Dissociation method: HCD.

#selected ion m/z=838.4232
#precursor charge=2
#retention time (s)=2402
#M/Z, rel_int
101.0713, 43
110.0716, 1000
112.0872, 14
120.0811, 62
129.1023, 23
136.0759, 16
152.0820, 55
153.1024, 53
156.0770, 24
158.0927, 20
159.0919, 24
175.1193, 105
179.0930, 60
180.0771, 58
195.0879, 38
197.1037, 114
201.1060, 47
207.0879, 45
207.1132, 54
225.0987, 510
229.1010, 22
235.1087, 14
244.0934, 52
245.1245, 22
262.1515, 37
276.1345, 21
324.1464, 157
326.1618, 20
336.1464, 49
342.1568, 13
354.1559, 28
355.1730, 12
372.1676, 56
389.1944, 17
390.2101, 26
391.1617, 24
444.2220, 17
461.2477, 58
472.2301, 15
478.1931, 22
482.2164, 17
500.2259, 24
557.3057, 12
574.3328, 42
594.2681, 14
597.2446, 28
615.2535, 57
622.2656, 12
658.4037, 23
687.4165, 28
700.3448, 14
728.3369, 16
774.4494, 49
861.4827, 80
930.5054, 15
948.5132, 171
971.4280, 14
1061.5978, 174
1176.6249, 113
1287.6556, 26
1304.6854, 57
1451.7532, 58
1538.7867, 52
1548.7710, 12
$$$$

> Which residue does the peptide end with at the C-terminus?
R = arginine.

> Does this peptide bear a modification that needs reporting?
Modifications to report: none.

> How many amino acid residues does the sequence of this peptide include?
15 residues.

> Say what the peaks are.
175.1193 y1 | 262.1515 y2 | 390.2101 y3 | 461.2477 y4 | 574.3328 y5 | 687.4165 y6 | 774.4494 y7 | 861.4827 y8 | 948.5132 y9 | 1061.5978 y10 | 1176.6249 y11 | 1304.6854 y12 | 1451.7532 y13 | 1538.7867 y14 | 225.0987 b2 | 372.1676 b3 | 500.2259 b4 | 615.2535 b5 | 728.3369 b6 | 158.0927 y1-NH3 | 245.1245 y2-NH3 | 444.2220 y4-NH3 | 557.3057 y5-NH3 | 930.5054 y9-H2O | 1287.6556 y12-NH3 | 207.0879 b2-H2O | 354.1559 b3-H2O | 482.2164 b4-H2O | 597.2446 b5-H2O | 971.4280 b9-H2O | 197.1037 a2 | 472.2301 a4 | 700.3448 a6 | 207.1132 int. SF-CO | 235.1087 int. SF | 244.0934 int. QD | 276.1345 int. FQ | 391.1617 int. FQD | 478.1931 int. SFQD | 101.0713 imm Q | 110.0716 imm H | 112.0872 imm R-NH3 | 120.0811 imm F

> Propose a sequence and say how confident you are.
HSFQDLSSSILAQSR (0.99)